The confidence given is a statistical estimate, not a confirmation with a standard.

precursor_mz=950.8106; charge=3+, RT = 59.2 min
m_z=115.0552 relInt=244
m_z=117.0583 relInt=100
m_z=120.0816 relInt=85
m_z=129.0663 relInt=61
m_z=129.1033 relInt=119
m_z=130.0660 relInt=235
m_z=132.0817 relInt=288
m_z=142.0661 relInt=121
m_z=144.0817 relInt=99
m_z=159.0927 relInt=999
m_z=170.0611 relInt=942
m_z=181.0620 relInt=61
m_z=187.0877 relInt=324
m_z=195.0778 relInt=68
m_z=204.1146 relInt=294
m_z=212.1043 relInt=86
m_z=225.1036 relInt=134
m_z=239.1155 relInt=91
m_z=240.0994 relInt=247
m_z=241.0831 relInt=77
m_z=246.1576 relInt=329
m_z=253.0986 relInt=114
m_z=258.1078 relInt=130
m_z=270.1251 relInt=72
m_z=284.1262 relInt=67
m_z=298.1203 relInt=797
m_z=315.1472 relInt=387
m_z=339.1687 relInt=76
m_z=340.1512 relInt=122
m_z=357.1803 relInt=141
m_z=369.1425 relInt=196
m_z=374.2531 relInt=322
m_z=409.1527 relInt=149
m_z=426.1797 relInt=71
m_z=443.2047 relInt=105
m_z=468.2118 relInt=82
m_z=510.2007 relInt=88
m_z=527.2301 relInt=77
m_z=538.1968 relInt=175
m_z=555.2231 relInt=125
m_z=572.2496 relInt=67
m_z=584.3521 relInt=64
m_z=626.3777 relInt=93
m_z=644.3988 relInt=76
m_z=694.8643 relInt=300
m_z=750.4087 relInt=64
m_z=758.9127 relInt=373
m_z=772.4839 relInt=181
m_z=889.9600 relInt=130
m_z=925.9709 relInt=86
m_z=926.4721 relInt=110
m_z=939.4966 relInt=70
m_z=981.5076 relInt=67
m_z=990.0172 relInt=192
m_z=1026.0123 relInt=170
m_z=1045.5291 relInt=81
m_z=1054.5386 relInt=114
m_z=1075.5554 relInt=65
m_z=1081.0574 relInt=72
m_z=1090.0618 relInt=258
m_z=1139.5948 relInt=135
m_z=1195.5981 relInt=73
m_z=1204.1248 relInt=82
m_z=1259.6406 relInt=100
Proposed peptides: {"WQQEVAETVFDTINAETDRLEARK picked at isotope +1": "probable"}
PTMs: none; Formula: C123H193N35O43; Intensity explained: 49%; Cleavages seen: 11 of 23; Neutral mass: 2849.410 Da (M+1 peak); Order not fixed by the main ion series: W1-Q2, F10-D11, T12-D18, R19-E21, A22-K24
Assigned peaks: imm F 120.0816, y1-H2O+ 129.1033, imm W 159.0927, internal-QE-H2O 240.0994, internal-QE 258.1078, b2-NH3+ 298.1203, b2+ 315.1472, internal-QEV-H2O 339.1687, internal-QEV 357.1803, y3+ 374.2531, b3-NH3+ 426.1797, b3+ 443.2047, b4-NH3+ 555.2231, b4+ 572.2496, y13++ 758.9127, y6+ 772.4839, y15++ 889.9600, y16++ 939.4966, y17-NH3++ 981.5076, y17++ 990.0172, y18-H2O++ 1045.5291, y18++ 1054.5386, y19-H2O++ 1081.0574, y19++ 1090.0618, y20++ 1139.5948, y21-NH3++ 1195.5981, y21++ 1204.1248, y22-NH3++ 1259.6406

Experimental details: Material from Homo sapiens was analysed. For digestion, trypsin was used. Precursors were fragmented using HCD.